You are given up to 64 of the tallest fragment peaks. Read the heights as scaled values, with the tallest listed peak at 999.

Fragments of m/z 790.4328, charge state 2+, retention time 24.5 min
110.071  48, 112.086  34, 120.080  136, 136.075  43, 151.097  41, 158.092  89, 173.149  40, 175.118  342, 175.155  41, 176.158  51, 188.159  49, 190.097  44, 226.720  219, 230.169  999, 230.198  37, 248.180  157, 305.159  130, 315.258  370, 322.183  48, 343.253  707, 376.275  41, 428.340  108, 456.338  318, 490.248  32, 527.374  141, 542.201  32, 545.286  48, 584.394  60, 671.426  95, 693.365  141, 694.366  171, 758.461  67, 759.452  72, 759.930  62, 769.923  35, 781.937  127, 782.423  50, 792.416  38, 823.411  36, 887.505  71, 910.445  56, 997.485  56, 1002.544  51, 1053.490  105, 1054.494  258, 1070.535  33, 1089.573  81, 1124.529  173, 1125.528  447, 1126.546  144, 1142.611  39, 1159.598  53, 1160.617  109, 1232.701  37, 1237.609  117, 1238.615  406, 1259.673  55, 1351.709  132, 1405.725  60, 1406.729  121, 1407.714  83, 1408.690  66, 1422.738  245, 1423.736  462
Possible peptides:
- [+229.1629]-LIAGSSEGGSAVFR (99%)
Modifications: a TMT 6/10/11-plex tag on the N-terminus
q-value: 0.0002
Observed mass: 1578.851 Da
Residues whose order the peaks leave open: G8-A11
Peak labels: 230.169 -> cleaved tag, 343.253 -> b1, 315.258 -> a1, 175.118 -> y1, 456.338 -> b2, 1124.529 -> y12, 693.365 -> y7, 527.374 -> b3, 120.080 -> imm F, 305.159 -> y2-NH3, 1237.609 -> y13, 428.340 -> a2, 1053.490 -> y11, 671.426 -> b5, 158.092 -> y1-NH3, 887.505 -> b7, 758.461 -> b6, 584.394 -> b4, 1159.598 -> b11, 322.183 -> y2, 112.086 -> imm R-NH3

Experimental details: The sample comes from Arabidopsis thaliana. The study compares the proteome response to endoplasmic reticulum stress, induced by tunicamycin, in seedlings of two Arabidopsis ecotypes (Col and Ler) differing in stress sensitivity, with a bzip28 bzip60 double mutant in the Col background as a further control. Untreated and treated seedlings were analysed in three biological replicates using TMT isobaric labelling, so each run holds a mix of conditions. Sample conditions: material: whole seedlings. Proteolysis: trypsin. Tandem mass spectra were obtained on Q Exactive by means of HCD fragmentation.